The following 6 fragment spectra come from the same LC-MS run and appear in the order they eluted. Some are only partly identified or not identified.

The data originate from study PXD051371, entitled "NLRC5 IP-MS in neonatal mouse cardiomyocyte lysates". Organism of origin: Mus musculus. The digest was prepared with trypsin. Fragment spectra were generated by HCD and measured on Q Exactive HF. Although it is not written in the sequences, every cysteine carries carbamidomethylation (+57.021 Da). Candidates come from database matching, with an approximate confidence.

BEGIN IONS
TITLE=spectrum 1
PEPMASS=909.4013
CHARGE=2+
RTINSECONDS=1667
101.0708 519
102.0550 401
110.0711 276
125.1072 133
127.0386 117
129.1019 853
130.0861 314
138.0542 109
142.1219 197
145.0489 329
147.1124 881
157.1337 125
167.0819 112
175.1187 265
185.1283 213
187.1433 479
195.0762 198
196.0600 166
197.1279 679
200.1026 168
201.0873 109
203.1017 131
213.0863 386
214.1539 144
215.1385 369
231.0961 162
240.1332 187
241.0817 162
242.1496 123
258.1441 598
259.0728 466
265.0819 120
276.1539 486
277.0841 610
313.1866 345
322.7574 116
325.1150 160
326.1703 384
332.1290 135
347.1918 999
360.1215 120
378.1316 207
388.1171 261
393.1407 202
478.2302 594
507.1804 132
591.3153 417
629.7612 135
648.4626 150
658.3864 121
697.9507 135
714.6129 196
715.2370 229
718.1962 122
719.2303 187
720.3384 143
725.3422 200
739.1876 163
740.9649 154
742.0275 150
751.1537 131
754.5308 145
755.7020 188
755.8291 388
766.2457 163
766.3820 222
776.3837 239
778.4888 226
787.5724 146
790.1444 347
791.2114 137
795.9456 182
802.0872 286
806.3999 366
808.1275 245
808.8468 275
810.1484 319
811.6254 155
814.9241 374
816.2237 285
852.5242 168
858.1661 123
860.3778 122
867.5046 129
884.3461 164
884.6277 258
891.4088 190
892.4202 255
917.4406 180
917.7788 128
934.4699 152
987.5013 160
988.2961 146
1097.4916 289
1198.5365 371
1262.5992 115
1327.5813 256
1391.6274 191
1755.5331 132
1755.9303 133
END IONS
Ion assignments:
Imm-Q 101.07
Imm-E 102.06
y1-H2O 129.10
y1-NH3 130.09
y1 147.11
a2 187.14
b2-H2O 197.13
b2 215.14
y2-H2O 258.14
y2 276.15
b3-H2O 326.17
internal-MAE 332.13
y3 347.19
internal-TEM[Oxidation]-H2O 360.12
internal-TEM[Oxidation] 378.13
internal-TM[Dioxidation]Q 393.14
y4 478.23
y5 591.32
y7 806.40
y8-NH3 917.44
y8 934.47
y9 1097.49
y10 1198.54
y11 1327.58
Peptide call: LTEM[Oxidation]ETM[Dioxidation]QSQLMAEK
Est. probability: 90%
Error: -0.7 ppm
Intensity explained: 41%

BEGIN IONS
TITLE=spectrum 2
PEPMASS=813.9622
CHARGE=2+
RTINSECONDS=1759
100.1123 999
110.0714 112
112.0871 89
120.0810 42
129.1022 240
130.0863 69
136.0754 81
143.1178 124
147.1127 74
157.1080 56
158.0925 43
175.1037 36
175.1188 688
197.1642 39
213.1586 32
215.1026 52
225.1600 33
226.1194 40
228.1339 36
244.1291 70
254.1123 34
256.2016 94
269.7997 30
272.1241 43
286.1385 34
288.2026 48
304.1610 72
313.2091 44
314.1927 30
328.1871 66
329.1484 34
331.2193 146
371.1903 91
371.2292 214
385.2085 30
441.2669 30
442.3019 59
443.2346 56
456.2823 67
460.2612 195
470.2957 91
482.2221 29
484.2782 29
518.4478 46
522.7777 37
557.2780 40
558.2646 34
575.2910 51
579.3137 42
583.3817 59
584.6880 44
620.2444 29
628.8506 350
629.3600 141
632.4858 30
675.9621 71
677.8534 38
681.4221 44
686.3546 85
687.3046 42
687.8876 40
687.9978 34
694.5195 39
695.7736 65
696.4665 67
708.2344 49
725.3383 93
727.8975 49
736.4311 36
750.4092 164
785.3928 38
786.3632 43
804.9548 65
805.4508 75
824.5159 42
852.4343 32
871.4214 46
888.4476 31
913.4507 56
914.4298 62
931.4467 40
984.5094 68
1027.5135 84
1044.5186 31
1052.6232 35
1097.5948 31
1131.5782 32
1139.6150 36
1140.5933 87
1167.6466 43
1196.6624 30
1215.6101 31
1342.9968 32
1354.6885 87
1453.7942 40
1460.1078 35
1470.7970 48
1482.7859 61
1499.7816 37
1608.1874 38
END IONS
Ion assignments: no assignments
Peptide call: unassigned

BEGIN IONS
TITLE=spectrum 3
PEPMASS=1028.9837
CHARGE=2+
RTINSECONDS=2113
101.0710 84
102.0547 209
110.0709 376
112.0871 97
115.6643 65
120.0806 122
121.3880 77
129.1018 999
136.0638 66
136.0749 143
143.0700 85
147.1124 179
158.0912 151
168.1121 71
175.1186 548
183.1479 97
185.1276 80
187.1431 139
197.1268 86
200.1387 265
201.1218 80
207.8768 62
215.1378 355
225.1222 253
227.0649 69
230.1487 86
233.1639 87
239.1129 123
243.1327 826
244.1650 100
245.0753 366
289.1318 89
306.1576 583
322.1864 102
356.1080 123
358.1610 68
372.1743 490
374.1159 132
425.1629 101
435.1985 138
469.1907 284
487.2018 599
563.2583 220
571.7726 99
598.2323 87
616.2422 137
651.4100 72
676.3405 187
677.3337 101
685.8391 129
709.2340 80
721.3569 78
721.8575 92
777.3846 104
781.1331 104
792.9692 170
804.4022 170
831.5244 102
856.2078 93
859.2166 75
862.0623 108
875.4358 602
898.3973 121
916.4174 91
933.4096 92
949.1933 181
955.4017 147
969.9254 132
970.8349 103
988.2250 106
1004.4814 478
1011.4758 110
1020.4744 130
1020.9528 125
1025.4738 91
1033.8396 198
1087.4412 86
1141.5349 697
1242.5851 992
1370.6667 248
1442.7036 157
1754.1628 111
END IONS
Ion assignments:
Imm-Q 101.07
a1 102.05
Imm-H 110.07
Imm-R-NH3 112.09
y1-NH3 158.09
y1 175.12
internal-AK 200.14
a2 215.14
b2-H2O 225.12
internal-ED-H2O 227.06
internal-KT 230.15
internal-TH 239.11
b2 243.13
internal-ED 245.08
y2-NH3 289.13
y2 306.16
internal-EDE-H2O 356.11
internal-LED 358.16
b3 372.17
internal-EDE 374.12
y3 435.20
b4-H2O 469.19
b4 487.20
y4 563.26
b5-H2O 598.23
b5 616.24
y5 676.34
y11-NH3²⁺ 677.33
y11²⁺ 685.84
y12²⁺ 721.36
y12²⁺ 13C 721.86
y6 804.40
y7 875.44
b8-H2O 898.40
b8 916.42
b16-NH3²⁺ 933.41
y8 1004.48
prec-NH3²⁺ 1020.47
y9 1141.53
y10 1242.59
y11 1370.67
Peptide call: [Formyl]-TLEDEAKTHEAQIQEMR
Est. probability: 90%
Error: -0.1 ppm
Intensity explained: 67%

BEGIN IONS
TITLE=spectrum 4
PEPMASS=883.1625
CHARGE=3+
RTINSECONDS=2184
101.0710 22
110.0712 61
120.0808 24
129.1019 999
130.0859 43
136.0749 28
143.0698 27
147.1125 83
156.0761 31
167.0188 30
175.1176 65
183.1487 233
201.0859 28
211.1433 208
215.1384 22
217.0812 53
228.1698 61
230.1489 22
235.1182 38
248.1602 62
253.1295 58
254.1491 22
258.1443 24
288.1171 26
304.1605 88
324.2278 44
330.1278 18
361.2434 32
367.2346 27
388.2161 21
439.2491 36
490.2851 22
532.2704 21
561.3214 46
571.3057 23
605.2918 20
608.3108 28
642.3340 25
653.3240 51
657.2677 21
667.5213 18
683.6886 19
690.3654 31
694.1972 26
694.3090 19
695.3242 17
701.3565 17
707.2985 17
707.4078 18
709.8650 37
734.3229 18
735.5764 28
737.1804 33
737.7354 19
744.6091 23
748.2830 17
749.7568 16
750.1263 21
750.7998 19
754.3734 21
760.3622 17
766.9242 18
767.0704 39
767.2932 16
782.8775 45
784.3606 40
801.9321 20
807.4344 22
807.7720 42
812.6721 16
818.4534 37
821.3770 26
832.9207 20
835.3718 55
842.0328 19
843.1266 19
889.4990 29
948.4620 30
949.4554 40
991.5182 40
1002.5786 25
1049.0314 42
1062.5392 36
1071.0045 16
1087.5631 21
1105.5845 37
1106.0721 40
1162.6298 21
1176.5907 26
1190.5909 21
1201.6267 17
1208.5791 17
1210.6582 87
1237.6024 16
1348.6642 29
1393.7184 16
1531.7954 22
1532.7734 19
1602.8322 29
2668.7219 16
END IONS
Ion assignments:
Imm-H 110.07
y1-H2O 129.10
y1-NH3 130.09
y1 147.11
b2-NH3 211.14
b2 228.17
y2-H2O 230.15
y2 248.16
internal-PLL 324.23
internal-EAE 330.13
y3 361.24
y4 490.29
y5 561.32
y6 690.37
y21³⁺ 807.43
y21³⁺ 13C 807.77
y7 818.45
y8 889.50
y17²⁺ 991.52
y9 1002.58
y18²⁺ 1049.03
y19²⁺ 1105.58
y21²⁺ 1210.66
Peptide call: VKPLLN[Deamidated]SIRHEDELLAKEAELTK
Est. probability: 98%
Error: +2.4 ppm
Intensity explained: 48%

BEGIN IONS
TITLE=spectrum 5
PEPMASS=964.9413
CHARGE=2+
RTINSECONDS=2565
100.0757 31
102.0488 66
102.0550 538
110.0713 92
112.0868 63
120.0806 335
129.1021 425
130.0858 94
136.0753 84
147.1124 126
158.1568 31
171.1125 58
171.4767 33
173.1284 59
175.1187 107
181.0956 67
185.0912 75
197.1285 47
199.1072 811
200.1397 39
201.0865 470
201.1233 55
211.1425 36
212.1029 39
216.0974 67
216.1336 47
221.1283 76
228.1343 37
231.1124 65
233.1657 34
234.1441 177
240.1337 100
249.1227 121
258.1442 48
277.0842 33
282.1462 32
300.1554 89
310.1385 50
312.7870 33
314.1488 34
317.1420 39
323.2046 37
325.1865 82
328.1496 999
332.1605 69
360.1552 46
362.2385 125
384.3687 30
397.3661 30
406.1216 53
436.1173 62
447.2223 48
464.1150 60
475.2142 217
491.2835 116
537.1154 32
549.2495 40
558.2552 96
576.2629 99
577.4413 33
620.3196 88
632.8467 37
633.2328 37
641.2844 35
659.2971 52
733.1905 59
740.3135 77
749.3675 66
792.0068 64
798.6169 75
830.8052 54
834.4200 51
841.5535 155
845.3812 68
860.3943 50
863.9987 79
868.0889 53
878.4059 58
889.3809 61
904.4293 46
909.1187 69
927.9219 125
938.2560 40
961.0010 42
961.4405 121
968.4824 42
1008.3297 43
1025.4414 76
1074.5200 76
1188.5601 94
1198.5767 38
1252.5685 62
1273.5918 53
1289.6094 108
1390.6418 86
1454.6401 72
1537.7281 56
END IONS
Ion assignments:
a1 100.08
Imm-E 102.06
Imm-F 120.08
y1-H2O 129.10
y1-NH3 130.09
y1 147.11
a2 171.11
b2-H2O 181.10
b2 199.11
internal-NL-CO 200.14
internal-AE 201.09
internal-TN 216.10
y2-H2O 216.13
internal-FT-CO 221.13
internal-NL 228.13
internal-FT-H2O 231.11
y2 234.14
internal-EK-H2O 240.13
internal-FT 249.12
internal-EK 258.14
internal-M[Oxidation]E 277.08
a3 300.16
b3-H2O 310.14
internal-TTN 317.14
b3 328.15
y3 362.24
a4 447.22
b4 475.21
y4 491.28
b5-H2O 558.26
b5 576.26
y5 620.32
b6-H2O 659.30
y6 749.37
y7-H2O 860.39
y7 878.41
b8 904.43
y8-CH4SO 961.44
y8 1025.44
y10 1252.57
y11-CH4SO 1289.61
y13-CH4SO 1537.73
Peptide call: [Formyl]-VAEFTTNLM[Oxidation]EEEEKSK
Est. probability: 90%
Error: -2.1 ppm
Intensity explained: 67%

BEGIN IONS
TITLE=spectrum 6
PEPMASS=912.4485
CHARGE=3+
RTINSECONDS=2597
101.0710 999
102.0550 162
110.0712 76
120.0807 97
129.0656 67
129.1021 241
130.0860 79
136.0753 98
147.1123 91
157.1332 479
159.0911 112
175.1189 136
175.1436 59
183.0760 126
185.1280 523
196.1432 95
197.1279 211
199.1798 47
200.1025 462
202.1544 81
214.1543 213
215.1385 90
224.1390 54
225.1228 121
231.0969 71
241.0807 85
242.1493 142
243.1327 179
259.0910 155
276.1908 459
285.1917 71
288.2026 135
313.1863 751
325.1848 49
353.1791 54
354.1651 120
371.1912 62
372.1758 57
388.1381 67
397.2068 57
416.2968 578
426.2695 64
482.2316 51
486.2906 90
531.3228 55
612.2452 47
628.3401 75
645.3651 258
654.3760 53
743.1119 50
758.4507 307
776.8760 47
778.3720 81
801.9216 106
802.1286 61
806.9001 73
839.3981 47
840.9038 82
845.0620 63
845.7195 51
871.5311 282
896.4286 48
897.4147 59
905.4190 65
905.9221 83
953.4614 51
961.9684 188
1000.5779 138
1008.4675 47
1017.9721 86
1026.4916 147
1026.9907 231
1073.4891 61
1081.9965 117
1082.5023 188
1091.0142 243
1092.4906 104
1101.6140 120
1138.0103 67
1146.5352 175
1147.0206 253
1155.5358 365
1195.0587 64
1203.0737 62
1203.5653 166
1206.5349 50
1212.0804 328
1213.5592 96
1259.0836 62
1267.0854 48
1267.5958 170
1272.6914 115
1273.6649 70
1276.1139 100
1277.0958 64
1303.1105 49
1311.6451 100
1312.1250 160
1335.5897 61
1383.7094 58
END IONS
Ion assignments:
Imm-Q 101.07
Imm-E 102.06
y1-H2O 129.10
y1-NH3 130.09
y1 147.11
a2 157.13
b2 185.13
internal-AQ 200.10
internal-QL-CO 214.15
internal-LE-CO 215.14
internal-LE-H2O 225.12
internal-TE 231.10
internal-EE-H2O 241.08
internal-QL 242.15
internal-LE 243.13
internal-EE 259.09
a3 285.19
b3 313.19
internal-QLE-H2O 353.18
internal-LEE-H2O 354.17
internal-QLE 371.19
internal-LEE 372.18
y3 416.30
b4 426.27
y4 531.32
y5-NH3 628.34
y5 645.37
y6 758.45
y14²⁺ 840.90
y7 871.53
y15-H2O²⁺ 896.43
y16-NH3²⁺ 953.46
y16²⁺ 961.97
y8 1000.58
y17-NH3²⁺ 1017.97
y17²⁺ 1026.49
y17²⁺ 13C 1026.99
y18-H2O²⁺ 1082.00
y18-NH3²⁺ 1082.50
y18²⁺ 1091.01
y9 1101.61
y19-H2O²⁺ 1146.54
y19-NH3²⁺ 1147.02
y19²⁺ 1155.54
y20-H2O²⁺ 1203.07
y20-NH3²⁺ 1203.57
b10 1206.53
y20²⁺ 1212.08
y21-NH3²⁺ 1267.60
y11 1272.69
y21²⁺ 1276.11
y22-NH3²⁺ 1303.11
b11 1335.59
y12-NH3 1383.71
Peptide call: IAQLEEELEEEQGNTELINDRLK and a sodium ion in place of a proton (+21.982 Da), position not fixed by the fragments
Est. probability: 90%